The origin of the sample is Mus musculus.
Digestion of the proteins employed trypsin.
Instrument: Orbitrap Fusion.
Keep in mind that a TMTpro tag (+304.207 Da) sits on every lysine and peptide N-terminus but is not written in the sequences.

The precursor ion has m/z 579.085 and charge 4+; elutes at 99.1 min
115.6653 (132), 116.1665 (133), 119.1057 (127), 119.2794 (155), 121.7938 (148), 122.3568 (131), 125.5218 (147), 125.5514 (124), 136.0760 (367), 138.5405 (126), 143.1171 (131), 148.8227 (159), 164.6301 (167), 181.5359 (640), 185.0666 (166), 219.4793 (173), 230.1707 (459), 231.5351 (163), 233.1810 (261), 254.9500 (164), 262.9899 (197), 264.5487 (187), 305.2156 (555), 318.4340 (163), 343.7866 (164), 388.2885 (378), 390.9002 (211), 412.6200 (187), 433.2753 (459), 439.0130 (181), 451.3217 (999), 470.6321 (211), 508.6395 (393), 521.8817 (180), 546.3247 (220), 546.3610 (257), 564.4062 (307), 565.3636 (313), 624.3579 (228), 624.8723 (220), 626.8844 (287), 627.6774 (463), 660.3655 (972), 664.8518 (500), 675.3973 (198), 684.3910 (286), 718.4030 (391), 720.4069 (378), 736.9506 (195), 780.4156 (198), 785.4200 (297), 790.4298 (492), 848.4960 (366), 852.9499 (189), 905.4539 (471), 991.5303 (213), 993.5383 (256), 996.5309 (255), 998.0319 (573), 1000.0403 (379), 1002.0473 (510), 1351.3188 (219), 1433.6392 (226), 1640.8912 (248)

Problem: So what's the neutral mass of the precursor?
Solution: 2312.311 Da = 4 × (m/z − 1.00728).

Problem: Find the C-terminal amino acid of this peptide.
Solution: Lysine, i.e. K.

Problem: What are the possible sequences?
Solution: QLEDDRRQLQYLK [99%]

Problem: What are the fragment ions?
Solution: 136.0760 is imm. Y; 305.2156 is tag ion; 433.2753 is b1; 451.3217 is y1; 508.6395 is y9+++; 546.3610 is b2; 564.4062 is y2; 626.8844 is y7++; 664.8518 is b8-NH3++; 675.3973 is b3; 785.4200 is b10-NH3++; 790.4298 is b4; 905.4539 is b5

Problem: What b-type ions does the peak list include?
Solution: b1, b2, b3, b4 and b5.

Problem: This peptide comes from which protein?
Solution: Paralemmin-1 (Palm, Q9Z0P4), residues 34 to 46.

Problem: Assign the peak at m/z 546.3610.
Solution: That's b2 at m/z 546.3610, in other words the first 2 residues (QL), charge 1+.

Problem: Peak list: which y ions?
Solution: y1, y2, y7 and y9.